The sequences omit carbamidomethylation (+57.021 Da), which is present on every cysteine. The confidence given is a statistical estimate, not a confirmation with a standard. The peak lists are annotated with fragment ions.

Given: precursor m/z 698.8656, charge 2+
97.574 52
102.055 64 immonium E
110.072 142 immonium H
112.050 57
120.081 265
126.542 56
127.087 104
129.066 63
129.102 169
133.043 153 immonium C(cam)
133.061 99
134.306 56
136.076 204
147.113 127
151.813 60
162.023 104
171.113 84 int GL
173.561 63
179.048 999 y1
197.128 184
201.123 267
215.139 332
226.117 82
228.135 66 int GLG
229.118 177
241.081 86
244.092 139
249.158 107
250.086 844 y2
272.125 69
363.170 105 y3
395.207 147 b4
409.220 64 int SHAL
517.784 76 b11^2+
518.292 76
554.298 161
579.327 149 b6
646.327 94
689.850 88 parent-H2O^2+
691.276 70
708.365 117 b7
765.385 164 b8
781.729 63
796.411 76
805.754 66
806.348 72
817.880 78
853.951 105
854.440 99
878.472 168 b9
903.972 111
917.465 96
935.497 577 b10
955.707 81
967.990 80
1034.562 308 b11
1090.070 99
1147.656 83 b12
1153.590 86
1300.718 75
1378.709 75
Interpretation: VSHALAEGLGVIAC
Match probability: 0.99
Modifications: only the fixed ones
Chemical formula: C60H101N17O19S
Calculated mass: 1395.7180 Da
Precursor error: -1.0 ppm
Backbone bonds with an ion: 9 of 13
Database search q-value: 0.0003
Source protein: Triosephosphate isomerase (Tpi1, P17751)
Location: 114-127
Species: Mus musculus
Residues the ladder does not order: V1-A4, L5-A6

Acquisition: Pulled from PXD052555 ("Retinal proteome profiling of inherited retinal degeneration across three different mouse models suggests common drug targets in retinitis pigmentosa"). Source species: Mus musculus. Conditions of this sample: material: retina; genotype: Pde6b rd10 homozygous; health: retinitis pigmentosa model; time: postnatal day 38; setting: dark rearing to postnatal day 28, then cyclic light rearing for 9 days; sex: female. Digestion: trypsin. MS2 spectra: HCD, acquired on Q Exactive.